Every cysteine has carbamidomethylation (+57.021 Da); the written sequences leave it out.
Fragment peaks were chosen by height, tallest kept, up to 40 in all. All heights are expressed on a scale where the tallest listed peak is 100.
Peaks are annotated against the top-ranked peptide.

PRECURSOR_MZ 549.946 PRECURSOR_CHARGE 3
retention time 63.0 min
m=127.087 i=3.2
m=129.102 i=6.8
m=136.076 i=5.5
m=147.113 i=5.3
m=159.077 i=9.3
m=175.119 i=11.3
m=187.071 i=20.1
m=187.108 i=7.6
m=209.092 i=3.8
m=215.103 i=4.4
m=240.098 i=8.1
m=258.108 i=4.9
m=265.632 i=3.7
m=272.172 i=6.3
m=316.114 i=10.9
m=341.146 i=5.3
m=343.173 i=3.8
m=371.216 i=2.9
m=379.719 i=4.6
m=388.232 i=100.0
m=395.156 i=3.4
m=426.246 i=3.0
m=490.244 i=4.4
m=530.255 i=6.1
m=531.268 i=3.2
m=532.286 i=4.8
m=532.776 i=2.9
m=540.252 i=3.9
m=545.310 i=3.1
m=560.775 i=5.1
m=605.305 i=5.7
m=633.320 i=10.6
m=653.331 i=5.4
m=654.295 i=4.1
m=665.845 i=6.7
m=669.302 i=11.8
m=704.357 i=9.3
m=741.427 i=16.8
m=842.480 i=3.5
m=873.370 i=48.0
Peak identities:
| m/z | ion |
|---|---|
| 175.119 | y1 |
| 388.232 | y6²⁺ |
| 532.776 | y9²⁺ |
| 653.331 | y12²⁺ |
| 187.071 | b2 |
| 343.173 | b3 |
| 873.370 | b9 |
| 379.719 | y6-NH3²⁺ |
| 159.077 | a2 |
| 136.076 | Imm-Y |
Assignment: GERPSGSSDPYALRR
Chance of being right: 90%
Modified residues: none; Share of listed intensity explained: 54%; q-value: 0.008; Neutral mass: 1646.816 Da; Order not shown by the fragments: G1-E2, P4-G6, S7-D9, P10-R14

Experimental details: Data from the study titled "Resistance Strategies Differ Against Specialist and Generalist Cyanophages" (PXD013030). Experimental condition: organism: Synechococcus; treatment: cyanophage infection. Digestion enzyme: trypsin. MS/MS on Q Exactive, fragmentation by HCD.